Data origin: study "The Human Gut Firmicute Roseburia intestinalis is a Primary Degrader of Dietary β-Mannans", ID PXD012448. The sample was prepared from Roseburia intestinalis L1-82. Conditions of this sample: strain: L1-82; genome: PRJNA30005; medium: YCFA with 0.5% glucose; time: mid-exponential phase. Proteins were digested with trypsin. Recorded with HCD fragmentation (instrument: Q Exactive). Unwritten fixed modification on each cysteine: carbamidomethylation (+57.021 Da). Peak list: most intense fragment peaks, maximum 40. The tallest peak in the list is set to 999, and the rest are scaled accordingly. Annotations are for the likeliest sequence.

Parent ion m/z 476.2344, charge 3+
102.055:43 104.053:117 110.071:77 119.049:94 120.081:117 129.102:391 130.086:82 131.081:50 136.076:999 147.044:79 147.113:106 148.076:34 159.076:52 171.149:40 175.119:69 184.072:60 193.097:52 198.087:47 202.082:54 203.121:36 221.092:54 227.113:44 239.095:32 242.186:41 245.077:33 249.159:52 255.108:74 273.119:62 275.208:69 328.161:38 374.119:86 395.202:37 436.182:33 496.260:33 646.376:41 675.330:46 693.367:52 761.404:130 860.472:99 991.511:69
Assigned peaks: 102.06 [E immonium]; 104.05 [M immonium]; 129.10 [y1-H2O]; 130.09 [y1-NH3]; 131.08 [int. SA-CO]; 136.08 [Y immonium]; 147.11 [y1]; 159.08 [int. SA]; 184.07 [int. GGS-H2O]; 193.10 [a2]; 202.08 [int. GGS]; 221.09 [b2]; 242.19 [int. LK]; 245.08 [int. DE]; 273.12 [int. GGSA]; 275.21 [y2]; 374.12 [int. DEE]; 436.18 [b5]; 496.26 [y8^2]; 646.38 [y5]; 761.40 [y6]; 860.47 [y7]; 991.51 [y8]
Likeliest peptide: YGGSAMVDEELKK
P(correct): 0.99
Mods: none
Molecular formula: C61H99N15O22S
Source protein: Acetylglutamate kinase (argB, C7GEI0)
Position in protein: 35-47
Taxon: Roseburia intestinalis
Measured neutral mass: 1425.681 Da